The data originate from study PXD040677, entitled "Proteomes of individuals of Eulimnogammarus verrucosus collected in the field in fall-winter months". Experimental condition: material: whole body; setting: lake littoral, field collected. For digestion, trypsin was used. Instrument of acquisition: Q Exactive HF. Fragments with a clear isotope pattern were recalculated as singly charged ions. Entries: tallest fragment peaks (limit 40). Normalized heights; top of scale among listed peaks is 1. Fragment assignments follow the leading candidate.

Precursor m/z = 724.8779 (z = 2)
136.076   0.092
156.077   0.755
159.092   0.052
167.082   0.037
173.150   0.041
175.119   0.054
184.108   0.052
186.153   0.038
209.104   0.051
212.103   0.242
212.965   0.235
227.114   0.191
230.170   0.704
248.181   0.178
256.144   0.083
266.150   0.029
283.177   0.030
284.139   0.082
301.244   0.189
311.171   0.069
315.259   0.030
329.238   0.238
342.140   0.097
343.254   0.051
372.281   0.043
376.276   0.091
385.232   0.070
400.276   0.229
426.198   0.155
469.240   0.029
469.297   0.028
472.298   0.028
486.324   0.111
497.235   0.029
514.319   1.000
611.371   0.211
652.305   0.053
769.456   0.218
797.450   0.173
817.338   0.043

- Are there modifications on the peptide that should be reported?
  Yes (a TMT 6/10/11-plex tag on the N-terminus).

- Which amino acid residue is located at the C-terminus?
  H = histidine.

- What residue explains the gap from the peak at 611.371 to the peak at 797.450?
  Subtraction gives 186.079, which matches the residue mass of tryptophan (W) (186.079).

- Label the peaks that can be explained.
  156.077	y1
159.092	imm(W)
184.108	int(NP-CO)
209.104	y2-H2O
212.103	int(NP)
227.114	y2
230.170	tag ion
256.144	int(PW-CO)
284.139	int(PW)
301.244	a1
311.171	int(PNV)
329.238	b1
342.140	y3
372.281	a2
400.276	b2
426.198	int(PNVD)
486.324	a3
497.235	int(PNVDA)
514.319	b3
611.371	b4
652.305	y6
769.456	a5
797.450	b5

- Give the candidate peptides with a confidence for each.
  [TMT6plex]-VANPWPNVDAH
ID confidence: secure, 99%

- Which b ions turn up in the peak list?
  b1, b2, b3, b4 and b5.

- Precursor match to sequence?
  Compared with the calculated m/z (724.8778), the error amounts to +0.1 ppm.

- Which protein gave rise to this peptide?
  Citrate synthase (A0A289YR80), residues 399 to 409.